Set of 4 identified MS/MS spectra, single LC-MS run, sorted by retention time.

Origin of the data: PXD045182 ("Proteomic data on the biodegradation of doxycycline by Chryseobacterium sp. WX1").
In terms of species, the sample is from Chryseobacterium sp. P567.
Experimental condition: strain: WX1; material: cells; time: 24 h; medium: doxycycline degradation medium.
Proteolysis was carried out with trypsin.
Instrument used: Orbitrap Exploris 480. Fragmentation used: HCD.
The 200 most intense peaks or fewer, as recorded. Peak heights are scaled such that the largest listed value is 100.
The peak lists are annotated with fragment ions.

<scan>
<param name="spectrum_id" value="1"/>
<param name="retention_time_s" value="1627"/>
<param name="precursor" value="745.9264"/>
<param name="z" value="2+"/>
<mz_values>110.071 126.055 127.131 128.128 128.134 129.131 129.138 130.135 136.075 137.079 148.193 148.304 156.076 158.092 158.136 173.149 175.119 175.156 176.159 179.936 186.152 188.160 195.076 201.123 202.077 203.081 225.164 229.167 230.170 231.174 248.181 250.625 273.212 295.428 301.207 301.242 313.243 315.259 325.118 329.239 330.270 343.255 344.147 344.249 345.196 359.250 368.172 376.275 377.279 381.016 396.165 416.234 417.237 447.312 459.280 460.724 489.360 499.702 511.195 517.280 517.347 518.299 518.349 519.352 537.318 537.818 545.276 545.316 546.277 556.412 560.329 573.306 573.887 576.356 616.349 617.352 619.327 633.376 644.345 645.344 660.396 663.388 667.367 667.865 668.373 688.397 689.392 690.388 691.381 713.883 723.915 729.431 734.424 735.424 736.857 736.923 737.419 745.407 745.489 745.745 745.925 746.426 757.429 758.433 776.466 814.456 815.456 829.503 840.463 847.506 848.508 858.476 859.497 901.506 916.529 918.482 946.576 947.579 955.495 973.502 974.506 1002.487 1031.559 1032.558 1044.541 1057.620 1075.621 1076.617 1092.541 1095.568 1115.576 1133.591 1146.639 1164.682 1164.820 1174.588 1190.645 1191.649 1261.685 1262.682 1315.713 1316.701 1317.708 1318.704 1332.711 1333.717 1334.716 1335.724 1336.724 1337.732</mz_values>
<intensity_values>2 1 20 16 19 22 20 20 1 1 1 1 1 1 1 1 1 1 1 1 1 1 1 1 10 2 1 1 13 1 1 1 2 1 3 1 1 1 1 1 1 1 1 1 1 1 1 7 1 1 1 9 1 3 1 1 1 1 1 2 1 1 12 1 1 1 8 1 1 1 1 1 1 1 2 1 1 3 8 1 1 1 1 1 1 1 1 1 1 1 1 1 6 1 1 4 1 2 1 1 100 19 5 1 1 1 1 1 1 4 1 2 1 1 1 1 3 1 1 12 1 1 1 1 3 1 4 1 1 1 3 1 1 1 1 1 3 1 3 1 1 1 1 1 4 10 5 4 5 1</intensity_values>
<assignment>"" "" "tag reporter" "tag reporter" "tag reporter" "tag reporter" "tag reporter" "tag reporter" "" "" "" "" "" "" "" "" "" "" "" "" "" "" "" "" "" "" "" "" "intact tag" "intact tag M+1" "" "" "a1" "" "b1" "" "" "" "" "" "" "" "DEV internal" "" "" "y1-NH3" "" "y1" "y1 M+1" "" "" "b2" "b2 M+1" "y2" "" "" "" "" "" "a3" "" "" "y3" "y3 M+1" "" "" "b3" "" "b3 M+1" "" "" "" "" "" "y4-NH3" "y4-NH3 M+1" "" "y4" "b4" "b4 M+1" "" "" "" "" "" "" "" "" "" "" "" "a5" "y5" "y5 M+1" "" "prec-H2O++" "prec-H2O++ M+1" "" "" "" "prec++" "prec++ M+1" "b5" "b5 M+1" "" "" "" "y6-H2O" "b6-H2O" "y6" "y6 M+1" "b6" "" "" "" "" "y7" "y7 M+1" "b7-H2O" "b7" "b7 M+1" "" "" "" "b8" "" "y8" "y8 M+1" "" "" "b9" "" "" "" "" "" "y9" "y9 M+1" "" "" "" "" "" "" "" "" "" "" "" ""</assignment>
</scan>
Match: [+229.1629]-ADEVLTN[+0.9840]AAK[+229.1629]
Est. probability: 99%
Molecular formula: C59[13C]8H113N13[15N]2O22
Monoisotopic mass: 1489.8394 Da
Bond coverage: 9 of 9
Neutral mass: 1489.838 Da

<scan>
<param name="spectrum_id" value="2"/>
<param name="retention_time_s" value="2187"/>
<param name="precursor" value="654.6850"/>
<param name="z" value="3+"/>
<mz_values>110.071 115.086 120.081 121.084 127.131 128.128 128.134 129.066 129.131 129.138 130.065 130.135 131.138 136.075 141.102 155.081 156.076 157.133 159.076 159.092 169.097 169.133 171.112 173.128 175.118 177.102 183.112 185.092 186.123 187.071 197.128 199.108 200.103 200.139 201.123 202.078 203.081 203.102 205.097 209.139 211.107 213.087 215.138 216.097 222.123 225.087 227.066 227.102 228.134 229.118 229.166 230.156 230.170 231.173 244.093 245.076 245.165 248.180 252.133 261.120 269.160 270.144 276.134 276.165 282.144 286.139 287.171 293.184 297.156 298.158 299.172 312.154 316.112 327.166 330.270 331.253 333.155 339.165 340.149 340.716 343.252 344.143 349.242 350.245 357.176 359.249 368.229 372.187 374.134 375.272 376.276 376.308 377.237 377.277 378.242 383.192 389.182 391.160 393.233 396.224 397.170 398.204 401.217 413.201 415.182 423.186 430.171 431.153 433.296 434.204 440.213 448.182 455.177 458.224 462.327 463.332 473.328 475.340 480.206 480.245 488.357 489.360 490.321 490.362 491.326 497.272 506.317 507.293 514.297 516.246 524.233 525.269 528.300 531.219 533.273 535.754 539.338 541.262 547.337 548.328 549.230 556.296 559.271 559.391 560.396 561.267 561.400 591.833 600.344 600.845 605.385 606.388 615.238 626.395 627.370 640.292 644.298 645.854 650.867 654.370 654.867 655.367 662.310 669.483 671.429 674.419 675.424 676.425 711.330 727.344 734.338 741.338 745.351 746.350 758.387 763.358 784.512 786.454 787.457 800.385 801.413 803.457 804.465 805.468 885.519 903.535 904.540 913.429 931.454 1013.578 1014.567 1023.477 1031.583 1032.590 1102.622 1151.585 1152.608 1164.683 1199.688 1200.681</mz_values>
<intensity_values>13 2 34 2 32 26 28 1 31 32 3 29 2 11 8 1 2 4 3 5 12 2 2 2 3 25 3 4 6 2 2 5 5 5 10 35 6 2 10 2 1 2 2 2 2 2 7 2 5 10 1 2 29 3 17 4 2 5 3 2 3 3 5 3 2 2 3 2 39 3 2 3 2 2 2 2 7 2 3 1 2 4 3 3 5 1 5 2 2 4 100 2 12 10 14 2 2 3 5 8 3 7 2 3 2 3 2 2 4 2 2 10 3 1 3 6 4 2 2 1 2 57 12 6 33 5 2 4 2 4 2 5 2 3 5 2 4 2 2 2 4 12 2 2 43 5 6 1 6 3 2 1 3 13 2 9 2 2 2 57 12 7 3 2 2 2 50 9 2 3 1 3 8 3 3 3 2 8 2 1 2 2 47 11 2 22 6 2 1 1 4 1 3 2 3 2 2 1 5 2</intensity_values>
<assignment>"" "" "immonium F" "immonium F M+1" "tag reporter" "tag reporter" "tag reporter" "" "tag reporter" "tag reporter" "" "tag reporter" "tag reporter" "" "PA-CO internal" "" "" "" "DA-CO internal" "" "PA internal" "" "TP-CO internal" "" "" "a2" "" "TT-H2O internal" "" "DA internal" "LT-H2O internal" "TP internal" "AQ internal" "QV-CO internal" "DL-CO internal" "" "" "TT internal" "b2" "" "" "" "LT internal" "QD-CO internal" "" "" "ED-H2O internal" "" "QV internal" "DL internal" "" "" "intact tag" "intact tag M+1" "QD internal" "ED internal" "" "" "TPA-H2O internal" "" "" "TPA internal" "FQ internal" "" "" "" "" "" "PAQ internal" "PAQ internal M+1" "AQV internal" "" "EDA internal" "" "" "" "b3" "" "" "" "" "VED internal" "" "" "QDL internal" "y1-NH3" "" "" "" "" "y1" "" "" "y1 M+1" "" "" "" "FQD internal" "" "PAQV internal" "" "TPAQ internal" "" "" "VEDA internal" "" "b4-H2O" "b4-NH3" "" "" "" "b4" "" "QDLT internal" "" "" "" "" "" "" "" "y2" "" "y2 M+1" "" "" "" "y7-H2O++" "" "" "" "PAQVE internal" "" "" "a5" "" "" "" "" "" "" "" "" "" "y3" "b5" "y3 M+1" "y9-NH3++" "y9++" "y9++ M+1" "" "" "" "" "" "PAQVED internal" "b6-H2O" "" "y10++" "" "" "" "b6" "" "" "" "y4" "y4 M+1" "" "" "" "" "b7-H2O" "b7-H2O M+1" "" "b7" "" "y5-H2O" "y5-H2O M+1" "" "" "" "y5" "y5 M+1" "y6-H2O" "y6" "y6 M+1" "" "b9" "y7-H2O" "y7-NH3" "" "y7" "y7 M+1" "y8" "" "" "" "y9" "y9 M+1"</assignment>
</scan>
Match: GFQDLTTPAQVEDALK[+229.1629]
Est. probability: 99%
Molecular formula: C84[13C]4H141N20[15N]O29
Monoisotopic mass: 1961.0309 Da
Bond coverage: 14 of 15
Neutral mass: 1961.033 Da

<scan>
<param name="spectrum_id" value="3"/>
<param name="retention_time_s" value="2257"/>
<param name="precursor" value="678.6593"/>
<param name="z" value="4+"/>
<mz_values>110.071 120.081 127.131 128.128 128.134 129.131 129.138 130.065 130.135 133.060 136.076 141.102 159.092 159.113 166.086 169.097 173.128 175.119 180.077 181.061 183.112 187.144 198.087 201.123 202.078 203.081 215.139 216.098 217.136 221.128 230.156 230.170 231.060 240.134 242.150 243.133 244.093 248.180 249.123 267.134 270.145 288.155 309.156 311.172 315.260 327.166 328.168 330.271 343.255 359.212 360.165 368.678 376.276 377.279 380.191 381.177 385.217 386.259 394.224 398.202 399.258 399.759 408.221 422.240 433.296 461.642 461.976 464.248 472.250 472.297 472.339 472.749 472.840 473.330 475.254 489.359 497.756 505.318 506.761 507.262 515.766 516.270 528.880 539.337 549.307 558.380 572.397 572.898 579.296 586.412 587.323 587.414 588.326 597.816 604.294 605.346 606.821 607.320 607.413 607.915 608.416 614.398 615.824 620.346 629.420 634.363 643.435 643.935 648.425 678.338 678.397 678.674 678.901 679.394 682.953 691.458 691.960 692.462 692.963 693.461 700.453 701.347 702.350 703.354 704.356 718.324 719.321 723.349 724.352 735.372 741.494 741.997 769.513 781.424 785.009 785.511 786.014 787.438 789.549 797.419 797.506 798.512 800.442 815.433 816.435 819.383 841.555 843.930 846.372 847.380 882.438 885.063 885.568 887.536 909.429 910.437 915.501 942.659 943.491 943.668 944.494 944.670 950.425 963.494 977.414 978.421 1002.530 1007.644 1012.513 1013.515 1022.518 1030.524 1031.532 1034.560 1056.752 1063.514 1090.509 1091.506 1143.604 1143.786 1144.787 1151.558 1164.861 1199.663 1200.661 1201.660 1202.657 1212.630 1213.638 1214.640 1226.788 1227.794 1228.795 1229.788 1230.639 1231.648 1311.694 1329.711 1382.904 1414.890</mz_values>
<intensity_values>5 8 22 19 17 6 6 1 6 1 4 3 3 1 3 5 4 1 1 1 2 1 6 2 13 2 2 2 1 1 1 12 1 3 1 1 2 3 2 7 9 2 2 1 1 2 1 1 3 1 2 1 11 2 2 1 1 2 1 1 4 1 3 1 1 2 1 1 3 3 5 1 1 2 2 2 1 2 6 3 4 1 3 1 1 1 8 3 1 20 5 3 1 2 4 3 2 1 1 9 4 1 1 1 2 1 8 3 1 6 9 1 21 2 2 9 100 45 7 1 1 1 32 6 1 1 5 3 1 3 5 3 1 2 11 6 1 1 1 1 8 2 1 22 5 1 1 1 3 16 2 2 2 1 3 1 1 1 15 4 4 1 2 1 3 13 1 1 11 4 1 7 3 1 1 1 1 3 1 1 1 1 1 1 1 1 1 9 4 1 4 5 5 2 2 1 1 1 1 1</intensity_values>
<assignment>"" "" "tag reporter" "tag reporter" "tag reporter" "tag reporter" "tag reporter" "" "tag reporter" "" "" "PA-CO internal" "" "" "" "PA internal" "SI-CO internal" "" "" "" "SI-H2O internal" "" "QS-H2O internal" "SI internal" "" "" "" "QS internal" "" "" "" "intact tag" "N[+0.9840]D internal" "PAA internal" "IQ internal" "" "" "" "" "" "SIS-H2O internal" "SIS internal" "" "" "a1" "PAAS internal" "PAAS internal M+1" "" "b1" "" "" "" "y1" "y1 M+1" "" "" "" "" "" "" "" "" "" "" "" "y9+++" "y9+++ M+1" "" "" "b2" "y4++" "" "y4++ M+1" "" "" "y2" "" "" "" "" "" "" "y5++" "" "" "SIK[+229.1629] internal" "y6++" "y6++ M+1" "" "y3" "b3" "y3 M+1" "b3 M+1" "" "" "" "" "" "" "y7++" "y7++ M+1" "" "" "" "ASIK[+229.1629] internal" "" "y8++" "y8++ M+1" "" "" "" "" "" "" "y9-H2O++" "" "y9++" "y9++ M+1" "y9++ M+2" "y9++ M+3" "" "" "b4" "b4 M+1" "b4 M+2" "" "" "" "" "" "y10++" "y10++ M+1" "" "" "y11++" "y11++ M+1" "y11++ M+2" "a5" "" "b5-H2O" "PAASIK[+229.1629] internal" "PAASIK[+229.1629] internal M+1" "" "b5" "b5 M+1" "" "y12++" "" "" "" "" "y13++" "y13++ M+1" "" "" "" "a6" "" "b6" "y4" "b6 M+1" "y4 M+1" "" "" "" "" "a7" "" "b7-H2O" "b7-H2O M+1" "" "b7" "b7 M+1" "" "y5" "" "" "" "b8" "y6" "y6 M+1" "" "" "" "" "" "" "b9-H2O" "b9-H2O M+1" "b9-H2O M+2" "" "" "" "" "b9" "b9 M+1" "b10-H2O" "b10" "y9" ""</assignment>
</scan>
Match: [+229.1629]-IEN[+0.9840]DIQSISVPAASIK[+229.1629]PIK[+229.1629]
Est. probability: 99%
Molecular formula: C114[13C]12H214N25[15N]3O36
Monoisotopic mass: 2710.6089 Da
Bond coverage: 18 of 18
Neutral mass: 2710.608 Da

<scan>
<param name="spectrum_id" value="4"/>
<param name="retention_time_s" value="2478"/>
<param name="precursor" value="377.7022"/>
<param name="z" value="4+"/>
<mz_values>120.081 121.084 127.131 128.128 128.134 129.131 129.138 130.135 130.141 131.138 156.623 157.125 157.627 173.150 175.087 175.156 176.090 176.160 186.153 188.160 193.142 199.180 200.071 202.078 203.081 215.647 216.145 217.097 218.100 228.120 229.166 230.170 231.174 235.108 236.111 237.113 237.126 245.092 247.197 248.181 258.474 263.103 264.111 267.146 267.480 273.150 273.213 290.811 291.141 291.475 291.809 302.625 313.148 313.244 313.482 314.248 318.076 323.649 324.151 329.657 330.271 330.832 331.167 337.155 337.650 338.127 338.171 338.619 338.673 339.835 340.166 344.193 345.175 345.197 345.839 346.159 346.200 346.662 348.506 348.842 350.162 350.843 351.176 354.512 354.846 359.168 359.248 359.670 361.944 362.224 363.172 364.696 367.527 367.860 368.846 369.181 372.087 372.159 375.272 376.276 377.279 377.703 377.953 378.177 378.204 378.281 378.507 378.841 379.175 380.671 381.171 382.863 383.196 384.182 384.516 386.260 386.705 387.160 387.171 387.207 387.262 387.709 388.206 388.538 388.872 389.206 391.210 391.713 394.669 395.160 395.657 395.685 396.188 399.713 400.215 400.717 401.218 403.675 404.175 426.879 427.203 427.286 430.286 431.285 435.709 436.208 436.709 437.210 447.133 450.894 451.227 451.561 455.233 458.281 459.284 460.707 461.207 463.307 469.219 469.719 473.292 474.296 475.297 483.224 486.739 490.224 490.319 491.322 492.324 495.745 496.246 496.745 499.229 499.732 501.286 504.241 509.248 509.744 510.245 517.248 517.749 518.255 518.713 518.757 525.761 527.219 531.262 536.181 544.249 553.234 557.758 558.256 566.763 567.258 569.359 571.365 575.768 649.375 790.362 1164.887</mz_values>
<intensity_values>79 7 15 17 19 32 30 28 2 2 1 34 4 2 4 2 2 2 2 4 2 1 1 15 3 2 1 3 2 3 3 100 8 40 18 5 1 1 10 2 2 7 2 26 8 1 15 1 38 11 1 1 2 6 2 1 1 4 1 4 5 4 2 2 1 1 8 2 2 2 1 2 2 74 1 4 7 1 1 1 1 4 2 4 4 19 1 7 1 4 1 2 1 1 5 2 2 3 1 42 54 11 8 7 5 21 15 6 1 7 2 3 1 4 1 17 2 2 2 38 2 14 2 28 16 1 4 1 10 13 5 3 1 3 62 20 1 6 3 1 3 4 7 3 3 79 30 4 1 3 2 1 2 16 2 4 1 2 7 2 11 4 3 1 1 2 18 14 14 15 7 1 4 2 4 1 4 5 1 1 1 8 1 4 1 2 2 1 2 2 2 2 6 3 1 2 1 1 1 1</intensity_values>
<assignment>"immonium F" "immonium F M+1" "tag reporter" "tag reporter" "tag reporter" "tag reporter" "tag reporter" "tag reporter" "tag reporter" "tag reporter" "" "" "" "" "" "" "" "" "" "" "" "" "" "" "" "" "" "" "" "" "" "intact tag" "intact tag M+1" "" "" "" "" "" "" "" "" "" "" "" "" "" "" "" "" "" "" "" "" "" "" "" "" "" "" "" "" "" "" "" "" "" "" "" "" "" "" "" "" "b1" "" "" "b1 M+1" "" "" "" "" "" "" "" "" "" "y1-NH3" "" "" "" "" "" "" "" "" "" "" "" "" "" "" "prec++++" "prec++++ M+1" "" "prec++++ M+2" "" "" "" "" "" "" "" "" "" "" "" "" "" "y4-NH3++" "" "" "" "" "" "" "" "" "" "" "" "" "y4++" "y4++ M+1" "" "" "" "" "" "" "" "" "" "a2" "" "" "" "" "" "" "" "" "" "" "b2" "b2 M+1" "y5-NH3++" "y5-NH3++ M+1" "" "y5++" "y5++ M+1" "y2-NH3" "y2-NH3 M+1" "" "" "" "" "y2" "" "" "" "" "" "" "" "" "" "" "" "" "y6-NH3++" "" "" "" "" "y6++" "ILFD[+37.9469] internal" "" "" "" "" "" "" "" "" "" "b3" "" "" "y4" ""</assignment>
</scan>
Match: [+229.1629]-DILFDFNK[+229.1629], carrying a calcium ion in place of two protons (+37.947 Da) at an undetermined site
Est. probability: 90%
Neutral mass: 1506.780 Da